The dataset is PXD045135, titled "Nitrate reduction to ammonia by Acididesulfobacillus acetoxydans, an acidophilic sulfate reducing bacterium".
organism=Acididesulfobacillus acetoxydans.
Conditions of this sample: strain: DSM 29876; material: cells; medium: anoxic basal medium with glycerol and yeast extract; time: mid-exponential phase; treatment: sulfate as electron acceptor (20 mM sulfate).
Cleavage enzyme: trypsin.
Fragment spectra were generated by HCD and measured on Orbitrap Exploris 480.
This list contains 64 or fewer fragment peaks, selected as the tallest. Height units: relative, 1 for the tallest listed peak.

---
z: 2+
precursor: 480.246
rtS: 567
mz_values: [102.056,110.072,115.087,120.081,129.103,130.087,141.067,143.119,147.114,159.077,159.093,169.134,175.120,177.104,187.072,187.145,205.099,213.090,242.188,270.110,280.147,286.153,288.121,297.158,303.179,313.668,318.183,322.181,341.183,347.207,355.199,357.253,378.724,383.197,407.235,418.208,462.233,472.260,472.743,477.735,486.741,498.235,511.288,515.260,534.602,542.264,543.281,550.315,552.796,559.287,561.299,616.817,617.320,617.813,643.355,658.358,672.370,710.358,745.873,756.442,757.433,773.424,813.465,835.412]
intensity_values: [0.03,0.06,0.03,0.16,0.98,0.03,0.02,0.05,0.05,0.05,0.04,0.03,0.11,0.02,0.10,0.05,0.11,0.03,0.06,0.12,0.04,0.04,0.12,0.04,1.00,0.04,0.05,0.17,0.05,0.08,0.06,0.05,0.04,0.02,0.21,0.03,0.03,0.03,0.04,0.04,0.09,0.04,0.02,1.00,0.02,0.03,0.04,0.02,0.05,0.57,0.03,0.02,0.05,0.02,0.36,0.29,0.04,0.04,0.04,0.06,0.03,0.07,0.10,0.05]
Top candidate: GETIPDTAR
Reliability: 99%
Mods: none
Elemental formula: C39H66N12O16
Share of listed intensity explained: 19%
Cleavages seen: 6 of 8
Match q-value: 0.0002
Protein's organism: Acididesulfobacillus acetoxydans
Assigned peaks:
102.056,imm. E
159.077,a2
175.120,y1
187.072,b2
270.110,b3-H2O
280.147,y5++
288.121,b3
347.207,y3
383.197,b4-H2O
462.233,y4
542.264,y5-NH3
559.287,y5
672.370,y6
773.424,y7